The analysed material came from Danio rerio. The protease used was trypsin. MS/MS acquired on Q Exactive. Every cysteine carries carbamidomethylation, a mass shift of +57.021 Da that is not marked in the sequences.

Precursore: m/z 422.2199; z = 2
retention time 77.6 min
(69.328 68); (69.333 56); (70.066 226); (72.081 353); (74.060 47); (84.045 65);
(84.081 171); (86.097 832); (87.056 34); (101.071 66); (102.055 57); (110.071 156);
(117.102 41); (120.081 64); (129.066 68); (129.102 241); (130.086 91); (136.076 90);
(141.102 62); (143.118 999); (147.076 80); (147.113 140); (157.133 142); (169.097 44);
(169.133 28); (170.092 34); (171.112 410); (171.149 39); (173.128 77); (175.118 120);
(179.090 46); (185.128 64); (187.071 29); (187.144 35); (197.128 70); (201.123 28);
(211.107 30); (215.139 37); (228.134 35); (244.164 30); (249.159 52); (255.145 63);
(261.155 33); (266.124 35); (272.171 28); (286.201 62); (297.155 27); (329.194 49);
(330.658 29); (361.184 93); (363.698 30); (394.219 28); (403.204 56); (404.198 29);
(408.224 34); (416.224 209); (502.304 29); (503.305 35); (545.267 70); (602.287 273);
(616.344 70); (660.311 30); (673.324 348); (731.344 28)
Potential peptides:
1. GLAGESGPR (confidence 0.99)
Formula: C34H58N12O13
Calculated mass: 842.4246 Da
Mass error: +0.7 ppm
Explained intensity: 58%
Bonds covered: 7 of 8
Protein match: Collagen, type XI, alpha 1a isoform X1 (col11a1a, A0A8M2BA28)
Position in protein: 652-660
Observed mass: 842.425 Da
Peak annotations:
ion	m/z
y1	175.118
y2	272.171
y3	329.194
y4	416.224
y5	545.267
y6	602.287
y7	673.324
b2	171.112
y2-NH3	255.145
a2	143.118
internal-AG-CO	101.071
internal-AG	129.066
internal-LA-CO	157.133
internal-LA	185.128
internal-GE	187.071
imm. P	70.066
imm. E-H2O	84.045
imm. L/I	86.097
imm. E	102.055